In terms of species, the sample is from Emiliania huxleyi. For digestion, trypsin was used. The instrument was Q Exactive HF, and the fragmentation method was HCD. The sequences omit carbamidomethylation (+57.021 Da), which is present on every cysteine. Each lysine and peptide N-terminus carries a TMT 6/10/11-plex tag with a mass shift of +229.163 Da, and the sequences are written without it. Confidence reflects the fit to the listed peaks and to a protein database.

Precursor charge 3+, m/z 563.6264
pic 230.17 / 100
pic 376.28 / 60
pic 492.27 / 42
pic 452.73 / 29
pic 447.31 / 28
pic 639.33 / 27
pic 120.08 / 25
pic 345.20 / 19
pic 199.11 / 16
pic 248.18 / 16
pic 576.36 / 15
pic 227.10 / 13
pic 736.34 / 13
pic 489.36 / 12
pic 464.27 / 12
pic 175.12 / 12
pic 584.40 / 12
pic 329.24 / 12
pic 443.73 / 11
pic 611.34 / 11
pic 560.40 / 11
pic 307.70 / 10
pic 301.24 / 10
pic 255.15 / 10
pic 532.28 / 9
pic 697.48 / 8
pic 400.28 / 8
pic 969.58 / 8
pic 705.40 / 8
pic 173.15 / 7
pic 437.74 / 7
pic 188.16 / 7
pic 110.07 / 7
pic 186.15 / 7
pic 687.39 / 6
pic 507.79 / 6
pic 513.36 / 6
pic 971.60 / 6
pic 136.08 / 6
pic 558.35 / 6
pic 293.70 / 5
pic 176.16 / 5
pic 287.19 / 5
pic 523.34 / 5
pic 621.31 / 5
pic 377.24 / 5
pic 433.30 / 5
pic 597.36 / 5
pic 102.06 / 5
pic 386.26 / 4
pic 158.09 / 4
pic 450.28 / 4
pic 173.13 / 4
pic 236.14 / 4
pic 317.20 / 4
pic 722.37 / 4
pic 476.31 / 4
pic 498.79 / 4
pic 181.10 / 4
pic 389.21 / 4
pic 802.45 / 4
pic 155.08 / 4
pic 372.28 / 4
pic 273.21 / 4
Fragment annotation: {"y1": 376.28, "y2": 447.31, "y3": 576.36, "y4": 705.40, "y5": 802.45, "b1": 345.20, "b2": 492.27, "b3": 639.33, "y3-H2O": 558.35, "y4-H2O": 687.39, "b4-CH4SO": 722.37, "a1": 317.20, "a2": 464.27, "a3": 611.34, "E immonium": 102.06, "F immonium": 120.08, "whole tag": 230.17}
Best match: DFFM(ox)TPEEAK
Est. probability: 99%
PTMs: oxidation on M4 | Monoisotopic mass: 1687.8533 Da | Precursor error: +2.4 ppm | Share of listed intensity explained: 50% | Bonds covered: 8 of 9